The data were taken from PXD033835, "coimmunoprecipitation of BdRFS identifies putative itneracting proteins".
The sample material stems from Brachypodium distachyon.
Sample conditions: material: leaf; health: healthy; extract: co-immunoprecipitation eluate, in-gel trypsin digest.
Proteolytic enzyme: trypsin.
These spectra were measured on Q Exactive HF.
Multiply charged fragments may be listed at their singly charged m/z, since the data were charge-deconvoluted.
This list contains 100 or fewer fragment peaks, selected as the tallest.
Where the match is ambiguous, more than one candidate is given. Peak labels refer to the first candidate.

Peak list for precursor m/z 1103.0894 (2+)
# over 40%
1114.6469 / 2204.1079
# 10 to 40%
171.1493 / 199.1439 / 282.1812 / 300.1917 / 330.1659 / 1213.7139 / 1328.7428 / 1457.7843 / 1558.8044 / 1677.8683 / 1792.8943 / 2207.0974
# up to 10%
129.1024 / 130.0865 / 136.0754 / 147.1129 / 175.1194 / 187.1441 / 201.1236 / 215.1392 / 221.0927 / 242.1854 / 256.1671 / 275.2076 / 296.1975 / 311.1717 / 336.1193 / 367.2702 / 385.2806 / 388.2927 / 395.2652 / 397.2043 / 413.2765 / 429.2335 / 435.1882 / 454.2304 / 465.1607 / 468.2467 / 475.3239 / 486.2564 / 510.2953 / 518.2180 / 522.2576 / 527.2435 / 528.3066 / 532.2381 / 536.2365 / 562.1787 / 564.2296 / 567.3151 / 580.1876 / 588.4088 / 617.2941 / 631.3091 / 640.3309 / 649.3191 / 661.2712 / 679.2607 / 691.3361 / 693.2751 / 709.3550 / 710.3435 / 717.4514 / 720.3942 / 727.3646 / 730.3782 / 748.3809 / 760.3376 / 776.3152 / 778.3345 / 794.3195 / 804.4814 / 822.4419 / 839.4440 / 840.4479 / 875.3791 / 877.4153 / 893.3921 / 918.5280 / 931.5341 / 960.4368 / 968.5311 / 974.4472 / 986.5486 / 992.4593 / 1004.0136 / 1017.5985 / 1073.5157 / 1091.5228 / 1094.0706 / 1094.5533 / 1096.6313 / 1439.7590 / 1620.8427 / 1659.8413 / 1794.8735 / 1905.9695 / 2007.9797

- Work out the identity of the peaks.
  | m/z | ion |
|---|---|
| 129.1024 | y1-H2O |
| 130.0865 | y1-NH3 |
| 136.0754 | imm. Y |
| 147.1129 | y1 |
| 171.1493 | a2 |
| 187.1441 | int(TI-CO) |
| 199.1439 | b2 |
| 201.1236 | int(VT) |
| 215.1392 | int(TI) |
| 221.0927 | int(GY) |
| 242.1854 | int(LK) |
| 275.2076 | y2 |
| 282.1812 | b3-H2O |
| 296.1975 | int(VPV) |
| 300.1917 | b3 |
| 311.1717 | int(PVN) |
| 330.1659 | int(TID) |
| 336.1193 | int(DGY) |
| 385.2806 | a4 |
| 388.2927 | y3 |
| 395.2652 | b4-H2O |
| 413.2765 | b4 |
| 429.2335 | int(VTID) |
| 465.1607 | int(DGYE) |
| 475.3239 | y4 |
| 510.2953 | b5-H2O |
| 527.2435 | int(PVNSE) |
| 528.3066 | b5 |
| 567.3151 | b6-H2O |
| 588.4088 | y5 |
| 640.3309 | int(PVNSEL) |
| 717.4514 | y6 |
| 720.3942 | y13-H2O++ |
| 730.3782 | b7-H2O |
| 748.3809 | b7 |
| 804.4814 | y7 |
| 839.4440 | y15++ |
| 918.5280 | y8 |
| 974.4472 | b9-H2O |
| 992.4593 | b9 |
| 1004.0136 | y18++ |
| 1017.5985 | y9 |
| 1073.5157 | b10-H2O |
| 1091.5228 | b10 |
| 1094.0706 | p-H2O++ |
| 1096.6313 | y10-H2O |
| 1114.6469 | y10 |
| 1213.7139 | y11 |
| 1328.7428 | y12 |
| 1439.7590 | y13-H2O |
| 1457.7843 | y13 |
| 1620.8427 | y14 |
| 1659.8413 | y15-H2O |
| 1677.8683 | y15 |
| 1792.8943 | y16 |
| 1905.9695 | y17 |

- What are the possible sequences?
  VVTIDGYEDVPVNSELSLKK
Reliability: high, 99%
Other candidates: nothing close